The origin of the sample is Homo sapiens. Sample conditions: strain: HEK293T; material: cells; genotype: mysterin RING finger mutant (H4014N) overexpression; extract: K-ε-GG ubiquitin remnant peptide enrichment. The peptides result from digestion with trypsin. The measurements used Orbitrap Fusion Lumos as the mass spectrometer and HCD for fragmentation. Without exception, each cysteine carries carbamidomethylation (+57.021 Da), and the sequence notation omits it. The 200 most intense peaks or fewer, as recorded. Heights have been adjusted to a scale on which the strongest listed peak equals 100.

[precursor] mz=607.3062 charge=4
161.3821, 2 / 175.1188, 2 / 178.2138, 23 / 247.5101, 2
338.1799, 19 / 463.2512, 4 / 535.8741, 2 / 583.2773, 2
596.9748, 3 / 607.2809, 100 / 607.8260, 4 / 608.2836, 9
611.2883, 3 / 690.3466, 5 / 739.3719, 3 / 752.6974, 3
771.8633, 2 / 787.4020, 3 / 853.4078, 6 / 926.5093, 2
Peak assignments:
| m/z | ion |
|---|---|
| 175.1188 | y1 |
| 463.2512 | y6++ |
| 611.2883 | b6 |
| 690.3466 | y10++ |
| 787.4020 | y12++ |
| 853.4078 | b8 |
Interpretation: GGRPNEIEPPPPEMPPWQK[+114.0429]R, probability 90%
Error: -0.2 ppm; Matched intensity: 11%; Bond coverage: 5 of 19; Residues the ladder does not order: G1-E6, I7-E8, P11-M14, P15-K19